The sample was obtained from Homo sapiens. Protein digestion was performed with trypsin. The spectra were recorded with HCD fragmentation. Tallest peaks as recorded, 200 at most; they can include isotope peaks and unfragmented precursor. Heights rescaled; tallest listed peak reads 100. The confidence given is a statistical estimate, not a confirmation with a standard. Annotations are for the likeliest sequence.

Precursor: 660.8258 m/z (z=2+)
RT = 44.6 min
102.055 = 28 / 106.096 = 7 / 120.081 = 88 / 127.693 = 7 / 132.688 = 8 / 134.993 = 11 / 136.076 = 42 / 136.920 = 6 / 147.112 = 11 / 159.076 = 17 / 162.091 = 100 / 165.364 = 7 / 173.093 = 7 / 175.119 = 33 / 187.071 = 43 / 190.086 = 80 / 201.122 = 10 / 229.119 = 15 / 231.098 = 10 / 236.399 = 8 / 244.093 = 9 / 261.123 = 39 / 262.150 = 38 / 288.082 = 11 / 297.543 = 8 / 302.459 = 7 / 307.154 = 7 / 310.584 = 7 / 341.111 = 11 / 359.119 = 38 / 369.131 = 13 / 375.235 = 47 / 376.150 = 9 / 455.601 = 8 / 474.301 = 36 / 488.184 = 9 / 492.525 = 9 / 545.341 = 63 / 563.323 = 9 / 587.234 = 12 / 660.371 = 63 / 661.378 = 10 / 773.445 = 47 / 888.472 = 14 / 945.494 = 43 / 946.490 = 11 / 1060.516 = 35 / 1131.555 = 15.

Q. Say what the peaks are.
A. 120.081 is immonium F; 159.076 is int AD-28; 162.091 is a1; 175.119 is y1; 187.071 is int AD; 190.086 is b1; 201.122 is int LS; 229.119 is int DL; 244.093 is int ADG; 261.123 is b2; 262.150 is y2; 288.082 is int DGD; 359.119 is int ADGD; 375.235 is y3; 376.150 is b3; 474.301 is y4; 545.341 is y5; 773.445 is y7; 888.472 is y8; 945.494 is y9; 946.490 is y9 isotope; 1060.516 is y10; 1131.555 is y11

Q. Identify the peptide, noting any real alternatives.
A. (ac)-FADGDLDAVLSR
Conf.: very high, 99%

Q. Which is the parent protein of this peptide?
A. Cytosolic 10-formyltetrahydrofolate dehydrogenase (ALDH1L1, O75891), residues 815 to 826.